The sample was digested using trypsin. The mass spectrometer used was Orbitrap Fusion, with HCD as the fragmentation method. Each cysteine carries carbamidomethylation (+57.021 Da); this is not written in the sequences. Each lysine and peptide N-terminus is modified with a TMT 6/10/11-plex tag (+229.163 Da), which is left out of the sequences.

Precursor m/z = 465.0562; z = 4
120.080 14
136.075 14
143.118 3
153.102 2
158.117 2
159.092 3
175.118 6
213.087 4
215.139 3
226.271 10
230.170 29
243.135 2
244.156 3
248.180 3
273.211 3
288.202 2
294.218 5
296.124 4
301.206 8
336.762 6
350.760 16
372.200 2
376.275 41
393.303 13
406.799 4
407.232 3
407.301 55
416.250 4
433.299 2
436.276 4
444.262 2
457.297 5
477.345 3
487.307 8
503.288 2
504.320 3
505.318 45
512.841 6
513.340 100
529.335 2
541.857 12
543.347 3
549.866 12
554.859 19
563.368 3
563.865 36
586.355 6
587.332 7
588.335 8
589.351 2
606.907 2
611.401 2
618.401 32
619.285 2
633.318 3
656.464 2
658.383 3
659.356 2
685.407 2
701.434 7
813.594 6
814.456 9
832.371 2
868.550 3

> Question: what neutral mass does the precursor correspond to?
1856.196 Da, which is the difference m/z − 1.00728 multiplied by 4.

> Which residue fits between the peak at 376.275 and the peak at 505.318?
Spacing 129.043 -> glutamate (E), residue mass 129.043.

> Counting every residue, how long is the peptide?
10 amino acid residues.

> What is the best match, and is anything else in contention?
KLLPDTILEK (confidence 0.99)

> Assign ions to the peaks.
376.275 = y1+, 505.318 = y2+, 618.401 = y3+, 294.218 = b1++, 350.760 = b2++, 813.594 = b3+, 407.301 = b3++, 513.340 = b5++, 563.865 = b6++, 487.307 = y2-H2O+, 244.156 = y2-H2O++, 554.859 = b6-H2O++, 611.401 = b7-H2O++, 213.087 = internal PD, 215.139 = internal TI, 243.135 = internal LE, 230.170 = cleaved tag

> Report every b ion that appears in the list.
b1, b2, b3, b5 and b6.

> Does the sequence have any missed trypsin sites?
1 altogether: after K1.